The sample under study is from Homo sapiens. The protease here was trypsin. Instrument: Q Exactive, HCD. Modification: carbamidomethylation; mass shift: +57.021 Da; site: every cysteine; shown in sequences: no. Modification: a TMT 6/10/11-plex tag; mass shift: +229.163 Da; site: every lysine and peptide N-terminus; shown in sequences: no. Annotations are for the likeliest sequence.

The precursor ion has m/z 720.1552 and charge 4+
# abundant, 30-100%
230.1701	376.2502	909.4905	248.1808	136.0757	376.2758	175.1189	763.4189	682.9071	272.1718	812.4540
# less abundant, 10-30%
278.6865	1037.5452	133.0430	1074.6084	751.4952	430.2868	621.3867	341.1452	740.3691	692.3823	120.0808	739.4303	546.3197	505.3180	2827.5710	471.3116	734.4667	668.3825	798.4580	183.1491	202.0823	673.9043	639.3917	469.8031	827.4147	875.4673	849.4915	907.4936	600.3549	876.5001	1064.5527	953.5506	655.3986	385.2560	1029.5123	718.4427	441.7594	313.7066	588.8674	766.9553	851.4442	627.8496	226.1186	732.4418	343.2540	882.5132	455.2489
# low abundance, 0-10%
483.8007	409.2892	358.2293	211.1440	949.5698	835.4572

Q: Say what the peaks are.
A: {"175.1189": "y1", "385.2560": "y3", "751.4952": "y6", "376.2502": "y6²⁺", "546.3197": "y9²⁺", "627.8496": "y10²⁺", "851.4442": "y14²⁺", "358.2293": "b1", "471.3116": "b2", "600.3549": "b3", "483.8007": "b6²⁺", "588.8674": "b8²⁺", "639.3917": "b9²⁺", "682.9071": "b10²⁺", "732.4418": "b11²⁺", "812.4540": "b12²⁺", "621.3867": "y5-NH3", "734.4667": "y6-NH3", "849.4915": "y7-NH3", "1074.6084": "y9-NH3", "739.4303": "b4-NH3", "949.5698": "b6-NH3", "673.9043": "b10-H2O²⁺", "341.1452": "int. PQD", "133.0430": "immonium C(cam)", "136.0757": "immonium Y", "230.1701": "whole tag"}

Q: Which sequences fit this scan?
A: QLERPLPLTSVCYPQDLPRPLR
Confidence in the match: near certain, 99%

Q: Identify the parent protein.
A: E3 ubiquitin ligase TRAF3IP2 (TRAF3IP2, O43734), residues 220 to 241.